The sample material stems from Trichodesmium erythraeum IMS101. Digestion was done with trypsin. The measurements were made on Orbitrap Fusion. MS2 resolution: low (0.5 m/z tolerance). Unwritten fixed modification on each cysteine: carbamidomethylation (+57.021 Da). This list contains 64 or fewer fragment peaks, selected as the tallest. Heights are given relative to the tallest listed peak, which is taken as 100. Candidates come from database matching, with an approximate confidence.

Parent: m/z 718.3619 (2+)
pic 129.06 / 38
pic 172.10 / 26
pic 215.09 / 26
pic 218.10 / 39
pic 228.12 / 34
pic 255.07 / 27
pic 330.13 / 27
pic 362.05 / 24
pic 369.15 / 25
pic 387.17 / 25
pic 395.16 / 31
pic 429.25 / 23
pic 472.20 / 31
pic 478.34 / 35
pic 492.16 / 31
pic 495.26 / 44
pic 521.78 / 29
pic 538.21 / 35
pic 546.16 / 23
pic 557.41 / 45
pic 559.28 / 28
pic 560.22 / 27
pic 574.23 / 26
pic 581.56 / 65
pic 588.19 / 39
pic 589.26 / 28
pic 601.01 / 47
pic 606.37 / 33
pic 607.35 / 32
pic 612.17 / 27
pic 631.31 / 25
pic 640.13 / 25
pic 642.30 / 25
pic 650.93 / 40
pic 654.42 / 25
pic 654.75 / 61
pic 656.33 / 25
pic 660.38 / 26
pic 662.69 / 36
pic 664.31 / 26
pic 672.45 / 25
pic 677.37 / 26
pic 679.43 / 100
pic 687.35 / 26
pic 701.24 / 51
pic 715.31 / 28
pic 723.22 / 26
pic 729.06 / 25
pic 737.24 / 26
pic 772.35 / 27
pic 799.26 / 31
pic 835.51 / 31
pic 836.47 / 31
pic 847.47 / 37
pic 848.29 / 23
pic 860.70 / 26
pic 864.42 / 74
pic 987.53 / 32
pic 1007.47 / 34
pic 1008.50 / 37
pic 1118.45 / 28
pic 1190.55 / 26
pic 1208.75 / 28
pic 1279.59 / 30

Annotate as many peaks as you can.
218.10 = y2; 478.34 = y4; 606.37 = y5; 677.37 = y6; 835.51 = y8; 1007.47 = y10; 1279.59 = y13; 429.25 = b5; 660.38 = y6-17; 1118.45 = y11-17; 559.28 = y11-18^2; 631.31 = y13-18^2; 129.06 = a2; 1190.55 = a13

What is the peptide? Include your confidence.
1. GVGSQGDGTAQFIAK [99%]

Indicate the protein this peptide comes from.
GHMP kinase (Tery_0214, Q119X1), residues 307 to 321.

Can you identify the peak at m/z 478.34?
At m/z 478.34: y4, corresponding to the last 4 residues (FIAK), charge 1+.

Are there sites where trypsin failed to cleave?
The peptide contains none.